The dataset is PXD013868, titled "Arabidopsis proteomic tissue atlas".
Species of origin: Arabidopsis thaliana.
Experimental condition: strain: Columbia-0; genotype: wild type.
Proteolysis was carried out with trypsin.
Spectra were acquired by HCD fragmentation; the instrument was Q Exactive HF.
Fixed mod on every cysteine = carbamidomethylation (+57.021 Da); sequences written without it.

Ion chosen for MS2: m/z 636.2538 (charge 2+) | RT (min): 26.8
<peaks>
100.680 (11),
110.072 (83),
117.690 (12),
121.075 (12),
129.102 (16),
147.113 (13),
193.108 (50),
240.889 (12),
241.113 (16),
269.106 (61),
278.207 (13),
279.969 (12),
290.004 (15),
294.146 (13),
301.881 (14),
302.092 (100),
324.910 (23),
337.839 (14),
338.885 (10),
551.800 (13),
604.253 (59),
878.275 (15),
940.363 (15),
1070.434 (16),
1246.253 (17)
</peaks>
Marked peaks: imm(H) (110.07), y1-H2O (129.10), y1 (147.11), a2 (241.11), b2 (269.11), y2 (294.15), p-CH4SO(2+) (604.25)
Best hit: HMYHDMYM(ox)K
Match confidence: 80%
Alternatives: HMYHDM(ox)YMK (5%)
Too few site-determining ions to place the modification firmly.